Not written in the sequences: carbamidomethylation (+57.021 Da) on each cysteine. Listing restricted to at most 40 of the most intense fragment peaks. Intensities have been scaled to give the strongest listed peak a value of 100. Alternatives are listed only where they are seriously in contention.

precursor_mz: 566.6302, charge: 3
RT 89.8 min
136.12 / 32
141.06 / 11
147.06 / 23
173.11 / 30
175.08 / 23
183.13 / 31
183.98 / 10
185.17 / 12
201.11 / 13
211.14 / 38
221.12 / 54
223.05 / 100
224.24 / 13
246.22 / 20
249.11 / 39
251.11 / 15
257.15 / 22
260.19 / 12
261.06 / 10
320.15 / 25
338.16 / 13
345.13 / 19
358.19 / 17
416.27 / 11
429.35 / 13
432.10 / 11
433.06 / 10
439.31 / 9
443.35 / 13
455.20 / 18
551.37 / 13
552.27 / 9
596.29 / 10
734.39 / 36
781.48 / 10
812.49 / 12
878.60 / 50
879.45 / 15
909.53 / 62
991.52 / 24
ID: SYSIGAQLGSGNFAVVK
Conf.: almost certain
Also possible: none
PTMs: none; Error: -5.7 ppm; Cleavages seen: 11 of 16; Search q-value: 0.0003; Protein's organism: Prymnesium parvum; Precursor neutral mass: 1696.869 Da; Order taken from the database: S1-Y2, I4-G5, A6-Q7, G11-F13
Ion assignments: imm(Y) 136.12, y1 147.06, y3^2 173.11, a2 223.05, y2 246.22, b2 251.11, b3-H2O 320.15, b3 338.16, y3 345.13, y4 416.27, b9^2 439.31, y11-H2O^2 or a6 551.37, y12^2 596.29, y7 734.39, y9 878.60, y9 13C 879.45, y10 991.52

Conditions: The biological source of the sample is Prymnesium parvum. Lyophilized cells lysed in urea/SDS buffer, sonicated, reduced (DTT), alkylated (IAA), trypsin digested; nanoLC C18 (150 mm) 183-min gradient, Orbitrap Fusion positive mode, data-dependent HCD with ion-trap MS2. Experimental condition: strain: 12B1; material: lyophilized cell pellet; extract: tryptic peptides (urea/SDS lysate). The protease here was trypsin. MS2 spectra: HCD, acquired on Orbitrap Fusion. Expect fragment mass errors of up to 0.5 m/z.